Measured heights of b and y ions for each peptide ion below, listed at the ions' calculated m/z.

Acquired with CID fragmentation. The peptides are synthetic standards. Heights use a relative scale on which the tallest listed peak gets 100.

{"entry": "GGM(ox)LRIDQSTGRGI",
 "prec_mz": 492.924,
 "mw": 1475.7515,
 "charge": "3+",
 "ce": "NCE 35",
 "mz": [173.116,189.123,252.150,262.086,266.139,295.666,345.224,359.696,375.170,380.195,402.246,417.209,444.224,473.751,487.740,503.294,531.271,538.264,551.802,566.774,590.326,608.344,644.355,644.825,673.336,681.862,710.372,718.384,759.382,833.411,887.440,946.495,974.472,1075.520],
 "I": [1,2,10,14,5,9,2,15,7,36,86,12,97,20,1,77,19,28,40,1,100,49,21,21,14,9,1,15,24,4,10,2,3,1],
 "ann": ["y3++","y2","y5++","b3","b5++","y6++","y3","y7++","b4","b7++","y4","y8++","b8++","y9++","b9++","y5","b5","b10++","y10++","b11++","y6","y11++","b6","b12++","b13++","y12++","y13++","y7","b7","y8","b8","y9","b9","b10"]}

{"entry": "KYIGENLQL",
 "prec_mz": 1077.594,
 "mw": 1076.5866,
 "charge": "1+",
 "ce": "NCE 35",
 "mz": [373.245,405.250,462.271,487.287,591.314,616.330,673.352,705.357,786.436,818.441,946.499,949.499],
 "I": [1,6,4,1,28,1,14,21,23,91,100,23],
 "ann": ["y3","b3","b4","y4","b5","y5","y6","b6","y7","b7","b8","y8"]}

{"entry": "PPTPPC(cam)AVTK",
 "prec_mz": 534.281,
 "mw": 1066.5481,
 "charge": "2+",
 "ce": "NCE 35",
 "mz": [195.113,248.160,289.652,296.160,338.178,347.229,386.705,393.213,418.266,437.229,485.755,490.266,578.297,650.297,675.349,721.334,772.402,820.402,873.450,921.450,970.503],
 "I": [4,15,1,17,7,12,84,3,4,21,62,8,5,3,24,11,100,35,29,26,22],
 "ann": ["b2","y2","y5++","b3","y6++","y3","y7++","b4","y4","y8++","y9++","b5","y5","b6","y6","b7","y7","b8","y8","b9","y9"]}

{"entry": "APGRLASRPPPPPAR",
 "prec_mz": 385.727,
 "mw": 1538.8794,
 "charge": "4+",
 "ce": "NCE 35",
 "mz": [123.582,169.097,172.108,175.119,220.634,226.119,246.156,248.156,270.496,283.674,296.512,317.687,325.523,335.198,343.209,366.214,367.549,386.896,405.241,432.251,440.262,444.264,453.767,487.780,495.304,502.293,523.299,537.314,550.820,566.341,579.841,599.346,634.367,647.873,653.373,683.391,731.420],
 "I": [1,8,1,5,5,1,3,2,13,9,3,1,3,100,87,10,22,1,29,3,47,2,21,21,3,12,5,2,5,1,2,1,1,1,1,1,1],
 "ann": ["y2++","b2","y3++","y1","y4++","b3","y2","b5++","b8+++","b6++","y8+++","y6++","y9+++","b10+++","y3","y7++","b11+++","y11+++","b8++","b13+++","y4","y8++","b9++","y9++","b5","b10++","y10++","y5","b11++","b6","y11++","b12++","y6","b13++","b7","b14++","y7"]}

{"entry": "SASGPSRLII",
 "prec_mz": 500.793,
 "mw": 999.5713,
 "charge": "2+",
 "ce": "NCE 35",
 "mz": [159.076,245.186,246.108,303.130,322.162,349.732,358.270,378.704,400.183,421.758,435.246,457.277,487.215,514.371,601.403,643.316,698.456,755.477,756.400,842.509,869.484],
 "I": [2,5,3,2,1,2,1,9,1,79,100,1,1,1,1,3,8,6,18,7,23],
 "ann": ["b2","y2","b3","b4","b7++","y6++","y3","b8++","b5","y8++","b9++","y9++","b6","y4","y5","b7","y6","y7","b8","y8","b9"]}

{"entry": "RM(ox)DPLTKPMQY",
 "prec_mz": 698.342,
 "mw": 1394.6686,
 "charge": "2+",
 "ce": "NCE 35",
 "mz": [304.144,310.140,315.157,333.668,384.191,419.171,429.729,441.180,478.255,489.260,516.224,538.233,543.775,607.805,620.291,629.308,666.328,730.355,767.376,858.450,880.460,955.503,977.512,1086.543,1092.539,1214.602,1239.575],
 "I": [1,4,1,1,1,25,1,1,1,1,1,23,1,3,1,6,100,6,2,22,1,1,32,3,1,1,1],
 "ann": ["b2","y2","b5++","y5++","y6++","b3","b7++","y3","b8++","y8++","b4","y4","b9++","b10++","y10++","b5","y5","b6","y6","b7","y7","b8","y8","b9","y9","b10","y10"]}

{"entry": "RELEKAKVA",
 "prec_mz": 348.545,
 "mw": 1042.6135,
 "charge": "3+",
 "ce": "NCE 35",
 "mz": [189.123,194.631,200.121,258.679,264.642,286.151,317.218,323.200,364.208,379.742,388.255,399.235,428.256,444.263,477.790,516.350,528.278,645.393,656.373,727.410,758.477],
 "I": [16,4,28,51,1,49,17,3,8,54,96,76,93,2,81,43,100,3,6,6,1],
 "ann": ["y2","y4++","b3++","y5++","b4++","b2","y3","y6++","b6++","y7++","y4","b3","b7++","y8++","b8++","y5","b4","y6","b5","b6","y7"]}